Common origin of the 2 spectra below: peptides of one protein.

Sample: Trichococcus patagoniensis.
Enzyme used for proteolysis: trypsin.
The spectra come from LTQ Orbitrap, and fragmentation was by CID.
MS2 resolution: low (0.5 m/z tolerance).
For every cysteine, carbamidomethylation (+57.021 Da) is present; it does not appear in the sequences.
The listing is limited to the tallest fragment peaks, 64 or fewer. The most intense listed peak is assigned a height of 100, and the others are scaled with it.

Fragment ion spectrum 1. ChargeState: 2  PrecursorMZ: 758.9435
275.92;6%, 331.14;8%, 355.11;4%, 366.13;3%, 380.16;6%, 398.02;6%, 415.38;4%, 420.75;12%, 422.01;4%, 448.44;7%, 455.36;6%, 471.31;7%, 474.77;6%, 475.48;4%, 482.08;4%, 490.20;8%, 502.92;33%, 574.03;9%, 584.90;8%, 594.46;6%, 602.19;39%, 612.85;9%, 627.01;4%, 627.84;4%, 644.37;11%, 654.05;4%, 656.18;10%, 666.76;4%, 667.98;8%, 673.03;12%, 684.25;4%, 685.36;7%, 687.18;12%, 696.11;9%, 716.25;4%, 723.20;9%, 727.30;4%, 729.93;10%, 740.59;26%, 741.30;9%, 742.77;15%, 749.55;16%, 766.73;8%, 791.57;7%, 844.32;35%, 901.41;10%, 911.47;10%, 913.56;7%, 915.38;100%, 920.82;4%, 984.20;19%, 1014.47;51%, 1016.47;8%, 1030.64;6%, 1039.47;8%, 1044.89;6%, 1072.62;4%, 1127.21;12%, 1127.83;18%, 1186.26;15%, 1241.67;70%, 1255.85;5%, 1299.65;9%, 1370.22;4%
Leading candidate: FQNLVADITAIIAK
Match confidence: confident, 99%
Fragment annotation: 915.38 y9, 1241.67 y12, 1014.47 y10, 602.19 b5, 844.32 y8, 502.92 b4, 984.20 b9-H2O, 1127.83 y11, 749.55 precursor-H2O++, 1186.26 b11, 673.03 b6, 656.18 b6-NH3, 901.41 b8, 1299.65 b12, 574.03 a5, 331.14 y3, 685.36 y13++, 275.92 b2

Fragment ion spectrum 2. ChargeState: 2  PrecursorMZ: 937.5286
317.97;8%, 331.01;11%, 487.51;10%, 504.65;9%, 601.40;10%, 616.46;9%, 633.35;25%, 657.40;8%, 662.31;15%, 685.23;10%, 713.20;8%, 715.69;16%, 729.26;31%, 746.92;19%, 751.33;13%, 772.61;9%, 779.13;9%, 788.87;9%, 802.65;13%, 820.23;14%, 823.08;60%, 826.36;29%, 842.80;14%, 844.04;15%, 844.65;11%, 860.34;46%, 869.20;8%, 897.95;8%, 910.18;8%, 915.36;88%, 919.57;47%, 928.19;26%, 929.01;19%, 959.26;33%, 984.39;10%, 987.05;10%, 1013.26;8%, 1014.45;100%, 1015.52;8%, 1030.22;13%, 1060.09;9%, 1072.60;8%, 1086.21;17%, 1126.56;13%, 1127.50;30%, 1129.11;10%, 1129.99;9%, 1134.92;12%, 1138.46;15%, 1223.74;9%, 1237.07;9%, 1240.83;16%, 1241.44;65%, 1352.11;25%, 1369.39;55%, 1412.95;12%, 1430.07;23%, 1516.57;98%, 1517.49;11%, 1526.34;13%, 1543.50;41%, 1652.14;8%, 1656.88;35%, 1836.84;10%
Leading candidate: NDKFQNLVADITAIIAK
Match confidence: confident, 99%
Fragment annotation: 1014.45 y10, 1516.57 y14, 915.36 y9, 1241.44 y12, 823.08 y15++, 1369.39 y13, 860.34 b7, 1543.50 b14, 1656.88 b15, 959.26 b8, 729.26 y7, 1127.50 y11, 826.36 y8-H2O, 928.19 precursor-H2O++, 746.92 b6, 715.69 b13++, 1030.22 b9, 1517.49 y14 M+1, 331.01 y3, 685.23 y13++, 1013.26 b9-NH3, 1015.52 y10 M+1

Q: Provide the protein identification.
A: Elongation factor Ts (tsf, A0A2T5IK99).

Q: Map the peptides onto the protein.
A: NDKFQNLVADITAIIAK (86-102), FQNLVADITAIIAK (89-102).

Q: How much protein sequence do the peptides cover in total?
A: Residue count: 17 covered of 293 total (6%).